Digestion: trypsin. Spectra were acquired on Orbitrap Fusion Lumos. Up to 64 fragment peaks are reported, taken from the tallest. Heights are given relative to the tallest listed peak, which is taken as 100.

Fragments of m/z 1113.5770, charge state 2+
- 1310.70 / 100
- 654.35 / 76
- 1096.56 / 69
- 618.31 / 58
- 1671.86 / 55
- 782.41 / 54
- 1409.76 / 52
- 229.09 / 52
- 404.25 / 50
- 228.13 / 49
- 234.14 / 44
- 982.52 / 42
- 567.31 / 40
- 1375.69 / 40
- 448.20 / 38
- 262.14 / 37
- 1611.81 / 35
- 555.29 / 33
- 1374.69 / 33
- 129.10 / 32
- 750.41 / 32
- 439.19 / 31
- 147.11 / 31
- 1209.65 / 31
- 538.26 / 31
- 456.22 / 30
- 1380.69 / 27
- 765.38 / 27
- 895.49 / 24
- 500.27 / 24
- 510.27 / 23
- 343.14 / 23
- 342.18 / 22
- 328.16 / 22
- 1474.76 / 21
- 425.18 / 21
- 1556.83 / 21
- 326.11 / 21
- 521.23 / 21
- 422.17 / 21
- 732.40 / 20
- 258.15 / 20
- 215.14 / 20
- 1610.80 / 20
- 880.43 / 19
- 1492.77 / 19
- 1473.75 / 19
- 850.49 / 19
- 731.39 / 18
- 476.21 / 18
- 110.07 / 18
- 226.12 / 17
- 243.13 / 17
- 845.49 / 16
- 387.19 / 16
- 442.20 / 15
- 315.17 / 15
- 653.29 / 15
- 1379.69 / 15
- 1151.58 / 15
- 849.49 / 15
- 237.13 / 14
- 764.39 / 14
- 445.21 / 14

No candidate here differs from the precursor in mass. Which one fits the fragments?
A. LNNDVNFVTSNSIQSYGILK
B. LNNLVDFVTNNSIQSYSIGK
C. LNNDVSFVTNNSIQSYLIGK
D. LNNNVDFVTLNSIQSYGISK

D, i.e. LNNNVDFVTLNSIQSYGISK. Matched b and y fragment ions: 7 for A, 10 for B, 3 for C and 18 for D.

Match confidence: 99%
What each peak is: 129.10 [y1-18], 147.11 [y1], 215.14 [int(TL)], 228.13 [b2], 229.09 [int(NN)], 234.14 [y2], 258.15 [int(GIS)], 315.17 [int(LNS)], 328.16 [int(NNV)], 342.18 [b3], 343.14 [int(NNN)], 404.25 [y4], 439.19 [b4-17], 442.20 [int(NNNV)], 456.22 [b4], 476.21 [int(NVDF)], 538.26 [b5-17], 555.29 [b5], 567.31 [y5], 653.29 [b6-17], 654.35 [y6], 764.39 [y7-18], 765.38 [y7-17], 782.41 [y7], 895.49 [y8], 982.52 [y9], 1096.56 [y10], 1209.65 [y11], 1310.70 [y12], 1409.76 [y13], 1556.83 [y14], 1671.86 [y15]